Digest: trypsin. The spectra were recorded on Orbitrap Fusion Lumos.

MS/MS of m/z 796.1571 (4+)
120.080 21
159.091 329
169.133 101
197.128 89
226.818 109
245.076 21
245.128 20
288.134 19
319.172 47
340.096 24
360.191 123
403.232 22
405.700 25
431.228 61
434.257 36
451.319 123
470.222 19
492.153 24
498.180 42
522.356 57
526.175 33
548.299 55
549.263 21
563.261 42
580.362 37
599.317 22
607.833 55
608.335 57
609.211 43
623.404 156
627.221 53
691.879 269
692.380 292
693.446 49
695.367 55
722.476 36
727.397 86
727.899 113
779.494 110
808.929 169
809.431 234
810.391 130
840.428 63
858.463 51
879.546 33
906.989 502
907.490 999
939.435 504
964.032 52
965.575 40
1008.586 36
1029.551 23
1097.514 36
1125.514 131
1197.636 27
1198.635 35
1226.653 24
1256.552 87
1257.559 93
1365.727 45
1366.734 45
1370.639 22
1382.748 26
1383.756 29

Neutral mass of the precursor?
From (m/z − 1.00728) × 4 we get 3180.599 Da.

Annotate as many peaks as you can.
imm. F 120.080, imm. W 159.091, internal PV-CO 169.133, internal PV 197.128, internal DE 245.076, internal PF 245.128, y3+ 319.172, internal PVY 360.191, internal PVYA 431.228, b1+ 434.257, b2+ 548.299, y11-NH3++ 599.317, y11++ 607.833, y11++ isotope 608.335, y13++ 691.879, y13++ isotope 692.380, b3+ 695.367, y14++ 727.397, y14++ isotope 727.899, y15++ 808.929, y15++ isotope 809.431, b4+ 810.391, y8-NH3+ 840.428, y16++ 858.463, y17++ 906.989, y17++ isotope 907.490, b5+ 939.435, a6+ 1097.514, b6+ 1125.514, y11-NH3+ 1197.636, y11-NH3+ isotope 1198.635, b7+ 1256.552, b7+ isotope 1257.559, y13-NH3+ 1365.727, y13-NH3+ isotope 1366.734, y13+ 1382.748, y13+ isotope 1383.756

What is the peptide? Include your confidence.
[TMTpro]-ENFDEWMIPVYAPAPFIPVRGEGSR
Conf.: 99%